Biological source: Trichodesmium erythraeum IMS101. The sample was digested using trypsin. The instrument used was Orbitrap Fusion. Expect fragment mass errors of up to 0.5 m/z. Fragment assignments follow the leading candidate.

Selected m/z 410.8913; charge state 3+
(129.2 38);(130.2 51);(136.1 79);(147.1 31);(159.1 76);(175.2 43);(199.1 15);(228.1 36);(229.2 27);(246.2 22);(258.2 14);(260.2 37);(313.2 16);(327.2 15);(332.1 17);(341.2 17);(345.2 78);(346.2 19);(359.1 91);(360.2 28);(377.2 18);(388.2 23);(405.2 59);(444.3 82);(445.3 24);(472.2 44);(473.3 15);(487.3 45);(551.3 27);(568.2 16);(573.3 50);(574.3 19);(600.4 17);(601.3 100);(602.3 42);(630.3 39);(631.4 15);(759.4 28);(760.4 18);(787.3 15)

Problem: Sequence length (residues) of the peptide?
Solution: Number of residues: 10.

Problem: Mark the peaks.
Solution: a1 (129.2); imm W (159.1); y1 (175.2); y2-18 (228.1); y2 (246.2); y3-18 (327.2); b3-18 (341.2); y3 (345.2); b3 (359.1); b3 M+1 (360.2); precursor-18(3+) (405.2); y4 (444.3); y4 M+1 (445.3); b4 (472.2); b4 M+1 (473.3); b5 (601.3); b5 M+1 (602.3); y5 (630.3); y5 M+1 (631.4); y6 (759.4); b6 (787.3)

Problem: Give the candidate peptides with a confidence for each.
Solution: RSDLEWVVAR
Probability correct: 0.99

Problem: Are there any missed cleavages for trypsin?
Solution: Missed cleavage count: 1; located after R1.

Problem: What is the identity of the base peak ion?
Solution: The ion b5 gives the peak at m/z 601.3; it corresponds to the first 5 residues (RSDLE), charge 1+.

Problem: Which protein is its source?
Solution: Alpha-glucosidase (Tery_4624, Q10VX8), residues 336 to 345.